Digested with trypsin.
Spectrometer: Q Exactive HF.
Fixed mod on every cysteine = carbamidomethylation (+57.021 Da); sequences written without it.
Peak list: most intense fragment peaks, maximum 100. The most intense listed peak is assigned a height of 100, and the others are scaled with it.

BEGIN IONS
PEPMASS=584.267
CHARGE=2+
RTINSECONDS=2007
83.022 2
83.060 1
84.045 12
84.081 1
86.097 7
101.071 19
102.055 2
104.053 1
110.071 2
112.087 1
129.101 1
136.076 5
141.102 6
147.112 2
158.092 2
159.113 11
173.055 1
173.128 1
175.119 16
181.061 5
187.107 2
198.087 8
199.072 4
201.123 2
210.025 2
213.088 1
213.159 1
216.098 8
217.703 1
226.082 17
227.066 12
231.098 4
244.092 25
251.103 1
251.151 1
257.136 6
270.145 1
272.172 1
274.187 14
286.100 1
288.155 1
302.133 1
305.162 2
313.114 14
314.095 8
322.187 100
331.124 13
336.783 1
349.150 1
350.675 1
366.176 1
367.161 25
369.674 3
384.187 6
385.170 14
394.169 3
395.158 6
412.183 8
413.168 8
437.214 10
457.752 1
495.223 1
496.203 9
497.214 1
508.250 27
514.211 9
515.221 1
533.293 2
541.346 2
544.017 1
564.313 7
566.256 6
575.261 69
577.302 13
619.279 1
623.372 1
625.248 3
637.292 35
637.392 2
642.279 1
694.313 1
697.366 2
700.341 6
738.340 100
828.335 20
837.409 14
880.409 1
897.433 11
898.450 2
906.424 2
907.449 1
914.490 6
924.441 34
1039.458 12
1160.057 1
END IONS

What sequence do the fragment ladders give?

The precursor appears at m/z 584.267 with charge 2+; its neutral mass is 1166.519 Da.

Take water plus a proton (19.018) as the start and read the y series from the C-terminus:
y1 175.119: +156.101 = R
y2 322.187: +147.068 = F
y3 437.214: +115.027 = D
y4 508.250: +71.036 = A
y5 637.292: +129.042 = E
y6 738.340: +101.048 = T
y7 837.409: +99.069 = V
y8 924.441: +87.032 = S
y9 1039.458: +115.017 = D
Between the last y ion and the whole peptide (MH+): 128.07 = Q

b series, reading in from the N-terminus, initial value a proton (1.007):
b2 244.092: +243.085 = a gap that fits D + Q, or E + N, or G + W (order open)
b3 331.124: +87.032 = S

The matching sequence is QDSVTEADFR, which has a calculated mass of 1166.520 Da.

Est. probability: 99%
Labelled peaks:
y1	175.119
y2	322.187
y3	437.214
y4	508.250
y5	637.292
y6	738.340
y6^2	369.674
y7	837.409
y8	924.441
y9	1039.458
b2	244.092
b3	331.124
y1-NH3	158.092
y2-NH3	305.162
y5-H2O	619.279
y8-H2O	906.424
b2-H2O	226.082
b2-NH3	227.066
b3-H2O	313.114
b3-NH3	314.095
b4-H2O	412.183
b4-NH3	413.168
b5-NH3	514.211
b8-H2O	828.335
a1	101.071
a2	216.098
precursor-H2O^2	575.261
int. SV-CO	159.113
int. VT-CO	173.128
int. SV	187.107
int. VT	201.123
int. TE-H2O	213.088
int. TE	231.098
int. SVT-H2O	270.145
int. SVT	288.155
int. DSV	302.133
imm(E-H2O)	84.045
imm(E)	102.055
imm(R-NH3)	112.087